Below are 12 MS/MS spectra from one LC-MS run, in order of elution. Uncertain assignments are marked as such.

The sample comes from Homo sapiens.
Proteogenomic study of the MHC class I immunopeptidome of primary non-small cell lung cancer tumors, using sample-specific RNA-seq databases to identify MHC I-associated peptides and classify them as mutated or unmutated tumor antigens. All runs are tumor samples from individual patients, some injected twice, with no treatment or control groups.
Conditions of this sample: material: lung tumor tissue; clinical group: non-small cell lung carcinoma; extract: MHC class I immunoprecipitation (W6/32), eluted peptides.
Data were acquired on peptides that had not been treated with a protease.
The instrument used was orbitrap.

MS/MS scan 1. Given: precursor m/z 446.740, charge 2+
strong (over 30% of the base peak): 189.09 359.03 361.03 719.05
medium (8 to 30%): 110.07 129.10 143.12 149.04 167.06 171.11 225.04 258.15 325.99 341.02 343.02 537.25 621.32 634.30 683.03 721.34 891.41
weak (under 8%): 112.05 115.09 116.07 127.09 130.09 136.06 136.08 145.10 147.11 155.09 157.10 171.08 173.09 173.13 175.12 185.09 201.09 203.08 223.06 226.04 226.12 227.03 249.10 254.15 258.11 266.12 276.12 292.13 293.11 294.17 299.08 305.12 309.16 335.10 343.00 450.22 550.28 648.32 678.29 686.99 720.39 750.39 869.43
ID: ATVASSTQK
Assignment confidence: probable, 85%
Share of listed intensity explained: 11%
Annotation:
ion	m/z
y1-H2O	129.10
y1-NH3	130.09
a2	145.10
y1	147.11
b2	173.09
b3-H2O	254.15
y2-NH3	258.15
y5	550.28
y6	621.32
y7	720.39
Likely interfering peptide: AVSPSSSEK (2+, m/z 446.22): b2 171.11, y4 450.22, y5 537.25, y6 634.30, y7 721.34

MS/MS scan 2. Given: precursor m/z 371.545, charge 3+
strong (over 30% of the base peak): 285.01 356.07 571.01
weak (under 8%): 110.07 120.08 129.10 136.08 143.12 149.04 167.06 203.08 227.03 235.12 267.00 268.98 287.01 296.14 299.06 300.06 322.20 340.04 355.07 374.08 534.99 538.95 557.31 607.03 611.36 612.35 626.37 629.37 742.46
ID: unidentified

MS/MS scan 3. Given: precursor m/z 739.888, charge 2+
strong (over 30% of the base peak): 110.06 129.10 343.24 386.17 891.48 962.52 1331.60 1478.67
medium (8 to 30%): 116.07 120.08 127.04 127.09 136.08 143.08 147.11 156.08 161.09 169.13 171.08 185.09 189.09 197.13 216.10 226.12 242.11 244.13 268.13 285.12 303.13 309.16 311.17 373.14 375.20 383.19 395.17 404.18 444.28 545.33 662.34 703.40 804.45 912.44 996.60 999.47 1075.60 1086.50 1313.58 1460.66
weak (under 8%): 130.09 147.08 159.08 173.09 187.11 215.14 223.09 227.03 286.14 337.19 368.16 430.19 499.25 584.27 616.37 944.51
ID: TSNTIASTSATTPVK
Assignment confidence: secure, 99%
Share of listed intensity explained: 50%
Annotation:
ion	m/z
y1-H2O	129.10
y1-NH3	130.09
y1	147.11
AS internal	159.08
a2	161.09
PV-CO internal	169.13
b2-H2O	171.08
AT internal	173.09
b2	189.09
PV internal	197.13
TI internal	215.14
NT internal	216.10
b3-H2O	285.12
b3	303.13
y3	343.24
b4-H2O	386.17
b4	404.18
y4	444.28
b5-H2O	499.25
y5	545.33
y6	616.37
y7	703.40
y8	804.45
y9	891.48
y10-H2O	944.51
y10	962.52
y11	1075.60

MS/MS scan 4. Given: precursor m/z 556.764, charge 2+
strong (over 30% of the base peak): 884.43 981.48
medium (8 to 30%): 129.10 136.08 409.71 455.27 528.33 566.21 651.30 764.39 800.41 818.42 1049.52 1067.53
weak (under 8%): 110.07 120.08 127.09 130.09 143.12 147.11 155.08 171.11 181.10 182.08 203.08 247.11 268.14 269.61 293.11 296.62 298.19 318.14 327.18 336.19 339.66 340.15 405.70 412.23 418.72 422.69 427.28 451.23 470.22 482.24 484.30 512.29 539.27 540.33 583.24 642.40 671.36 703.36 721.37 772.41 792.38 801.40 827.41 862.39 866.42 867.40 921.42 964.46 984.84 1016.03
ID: MPGTRKMEY
Assignment confidence: probable, 95%
Share of listed intensity explained: 41%
Annotation:
ion	m/z
immonium Y	136.08
y1	182.08
y2-H2O	293.11
b6-H2O^2	327.18
b6^2	336.19
PGTR internal	412.23
y8-H2O^2	482.24
PGTRK internal	540.33
b6	671.36
y6	827.41
y7-H2O	866.42
y7-NH3	867.40
y7	884.43
y8-NH3	964.46
y8	981.48

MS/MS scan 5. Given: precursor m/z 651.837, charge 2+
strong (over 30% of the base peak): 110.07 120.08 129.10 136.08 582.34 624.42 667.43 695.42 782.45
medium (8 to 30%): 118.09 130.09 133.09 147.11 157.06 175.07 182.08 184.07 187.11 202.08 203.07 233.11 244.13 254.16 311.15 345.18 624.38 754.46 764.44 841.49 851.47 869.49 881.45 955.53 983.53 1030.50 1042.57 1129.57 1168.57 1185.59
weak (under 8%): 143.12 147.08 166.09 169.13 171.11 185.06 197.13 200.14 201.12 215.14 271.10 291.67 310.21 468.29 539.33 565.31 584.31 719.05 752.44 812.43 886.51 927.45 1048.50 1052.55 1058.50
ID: PRLTNLSSNSDV
Assignment confidence: secure, 99%
Share of listed intensity explained: 42%
Annotation:
ion	m/z
y1	118.09
y2	233.11
b2	254.16
b4	468.29
b5-NH3	565.31
b5	582.34
a6	667.43
b6	695.42
a7	754.46
b7-H2O	764.44
b7	782.45
a8	841.49
b8-H2O	851.47
b8	869.49
a9	955.53
b9	983.53
b10-H2O	1052.55
b11-NH3	1168.57
b11	1185.59

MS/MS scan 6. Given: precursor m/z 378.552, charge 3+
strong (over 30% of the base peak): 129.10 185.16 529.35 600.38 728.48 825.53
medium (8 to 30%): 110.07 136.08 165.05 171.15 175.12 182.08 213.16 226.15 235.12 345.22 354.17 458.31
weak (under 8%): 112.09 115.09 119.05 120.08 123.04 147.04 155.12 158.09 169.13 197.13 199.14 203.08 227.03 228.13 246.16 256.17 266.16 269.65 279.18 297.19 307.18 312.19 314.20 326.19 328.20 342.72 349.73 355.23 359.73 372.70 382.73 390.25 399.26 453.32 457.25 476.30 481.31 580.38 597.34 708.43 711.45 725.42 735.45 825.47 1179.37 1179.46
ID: unassigned

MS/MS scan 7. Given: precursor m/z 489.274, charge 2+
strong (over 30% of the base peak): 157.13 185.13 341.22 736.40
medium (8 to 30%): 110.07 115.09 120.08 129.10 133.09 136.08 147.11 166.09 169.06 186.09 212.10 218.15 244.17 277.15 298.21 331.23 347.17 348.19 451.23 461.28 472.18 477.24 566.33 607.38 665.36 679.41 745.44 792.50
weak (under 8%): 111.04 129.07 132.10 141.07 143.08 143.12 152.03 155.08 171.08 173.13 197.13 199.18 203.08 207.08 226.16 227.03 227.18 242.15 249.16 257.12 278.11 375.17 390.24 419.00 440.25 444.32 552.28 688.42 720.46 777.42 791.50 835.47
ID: AAVALERTF
Assignment confidence: probable, 95%
Share of listed intensity explained: 17%
Annotation:
ion	m/z
a2	115.09
immonium F	120.08
b2	143.08
y1	166.09
b3	242.15
y4	552.28
y5	665.36
y6	736.40
y7	835.47

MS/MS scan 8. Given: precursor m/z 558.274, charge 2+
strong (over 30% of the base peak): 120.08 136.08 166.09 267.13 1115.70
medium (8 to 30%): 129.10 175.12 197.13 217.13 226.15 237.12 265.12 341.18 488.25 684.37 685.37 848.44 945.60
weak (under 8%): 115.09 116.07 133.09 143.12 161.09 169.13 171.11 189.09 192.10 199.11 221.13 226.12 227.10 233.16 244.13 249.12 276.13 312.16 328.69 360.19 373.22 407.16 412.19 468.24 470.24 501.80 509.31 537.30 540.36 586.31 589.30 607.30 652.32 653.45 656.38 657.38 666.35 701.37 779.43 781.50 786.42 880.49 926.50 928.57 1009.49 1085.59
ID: no reliable match

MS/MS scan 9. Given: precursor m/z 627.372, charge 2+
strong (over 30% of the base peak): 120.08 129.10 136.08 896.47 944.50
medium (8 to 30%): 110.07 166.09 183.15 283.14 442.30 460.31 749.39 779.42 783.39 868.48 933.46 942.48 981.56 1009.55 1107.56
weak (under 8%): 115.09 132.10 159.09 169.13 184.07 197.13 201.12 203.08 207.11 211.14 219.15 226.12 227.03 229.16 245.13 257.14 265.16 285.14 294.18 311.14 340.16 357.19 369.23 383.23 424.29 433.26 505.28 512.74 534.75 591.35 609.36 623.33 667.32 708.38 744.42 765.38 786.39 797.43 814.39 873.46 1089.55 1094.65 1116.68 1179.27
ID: HFSRPASLLLL
Assignment confidence: favoured, 80%
Annotation:
ion	m/z
immonium H	110.07
immonium F	120.08
y1	132.10
a2	257.14
b2	285.14
b9^2	505.28
b7-H2O	765.38
b7	783.39
a8	868.48
b8	896.47
a9	981.56
b9	1009.55
y10	1116.68

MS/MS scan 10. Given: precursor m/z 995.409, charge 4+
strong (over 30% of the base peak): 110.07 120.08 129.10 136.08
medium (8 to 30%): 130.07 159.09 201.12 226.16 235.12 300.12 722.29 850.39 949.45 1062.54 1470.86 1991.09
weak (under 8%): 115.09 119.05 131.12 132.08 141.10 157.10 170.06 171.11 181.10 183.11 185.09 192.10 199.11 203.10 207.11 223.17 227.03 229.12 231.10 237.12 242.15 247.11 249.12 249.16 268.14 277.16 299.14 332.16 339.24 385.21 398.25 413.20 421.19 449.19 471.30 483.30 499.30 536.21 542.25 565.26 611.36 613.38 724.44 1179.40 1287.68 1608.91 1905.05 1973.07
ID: none found

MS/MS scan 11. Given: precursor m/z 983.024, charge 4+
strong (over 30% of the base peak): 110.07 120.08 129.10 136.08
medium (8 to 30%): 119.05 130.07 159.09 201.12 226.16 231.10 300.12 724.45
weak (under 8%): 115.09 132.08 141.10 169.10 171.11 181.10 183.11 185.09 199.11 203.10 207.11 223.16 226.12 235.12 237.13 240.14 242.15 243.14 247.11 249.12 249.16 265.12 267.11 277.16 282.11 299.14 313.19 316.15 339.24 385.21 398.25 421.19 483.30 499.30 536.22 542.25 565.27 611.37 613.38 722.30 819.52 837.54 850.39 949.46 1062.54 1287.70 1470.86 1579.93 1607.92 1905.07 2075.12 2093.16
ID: unassigned

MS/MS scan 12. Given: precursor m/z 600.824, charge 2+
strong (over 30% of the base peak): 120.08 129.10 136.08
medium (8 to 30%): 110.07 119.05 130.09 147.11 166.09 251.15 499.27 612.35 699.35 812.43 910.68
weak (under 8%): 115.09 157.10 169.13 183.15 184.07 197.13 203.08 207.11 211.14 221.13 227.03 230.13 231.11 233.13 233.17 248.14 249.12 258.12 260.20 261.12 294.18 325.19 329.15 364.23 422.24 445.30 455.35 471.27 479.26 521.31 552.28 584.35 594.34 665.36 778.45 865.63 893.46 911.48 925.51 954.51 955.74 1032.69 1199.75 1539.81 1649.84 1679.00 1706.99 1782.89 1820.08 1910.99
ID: QFLLFTERF
Assignment confidence: probable, 90%
Share of listed intensity explained: 22%
Annotation:
ion	m/z
immonium F	120.08
y1	166.09
a2	248.14
b2-H2O	258.12
FLLF internal	521.31
y4	552.28
y5	699.35
y6	812.43
y7	925.51